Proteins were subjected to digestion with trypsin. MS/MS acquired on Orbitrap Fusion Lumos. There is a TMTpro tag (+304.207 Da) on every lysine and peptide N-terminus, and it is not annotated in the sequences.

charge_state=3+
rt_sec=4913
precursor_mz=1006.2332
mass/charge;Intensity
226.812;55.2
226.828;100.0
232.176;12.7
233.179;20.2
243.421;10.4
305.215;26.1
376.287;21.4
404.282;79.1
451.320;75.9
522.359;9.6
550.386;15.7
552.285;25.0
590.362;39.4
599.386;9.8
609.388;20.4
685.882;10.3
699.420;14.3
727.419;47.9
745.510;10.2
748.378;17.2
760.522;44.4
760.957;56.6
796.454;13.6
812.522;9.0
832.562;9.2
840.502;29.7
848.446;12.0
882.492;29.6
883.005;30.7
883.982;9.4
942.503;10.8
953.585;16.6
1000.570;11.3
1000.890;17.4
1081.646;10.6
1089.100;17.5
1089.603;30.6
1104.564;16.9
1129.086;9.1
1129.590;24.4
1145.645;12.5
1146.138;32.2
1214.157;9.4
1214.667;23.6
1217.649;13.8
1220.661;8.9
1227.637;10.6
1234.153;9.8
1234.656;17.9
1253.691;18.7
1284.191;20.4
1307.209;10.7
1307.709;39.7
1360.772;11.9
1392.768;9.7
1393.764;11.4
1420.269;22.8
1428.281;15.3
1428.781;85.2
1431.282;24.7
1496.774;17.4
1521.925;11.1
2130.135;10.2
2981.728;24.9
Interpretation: VWHILQGDQDLREQYAPLVK 99%
Modifications: only the fixed ones
Formula: C126[13C]14H220N32[15N]4O37
Bond coverage: 11 of 19
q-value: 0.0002
Precursor neutral mass: 3015.678 Da
Fragment matches: 404.282 is b1 | 451.320 is y1 | 760.957 is y10++ | 727.419 is b3 | 760.522 is y4 | 590.362 is b2 | 1146.138 is y17++ isotope | 1089.603 is y16++ isotope | 840.502 is b4 | 882.492 is y12++ | 305.215 is intact tag | 1214.667 is y18++ isotope | 376.287 is a1 | 1253.691 is b8 | 1234.656 is b18++ isotope | 1089.100 is y16++ | 1496.774 is b10 | 953.585 is b5 | 550.386 is y2 | 699.420 is a3 | 1145.645 is y17++ | 1307.209 is y19++ | 1081.646 is b6 | 1234.153 is b18++ | 1214.157 is y18++ | 1129.086 is b16++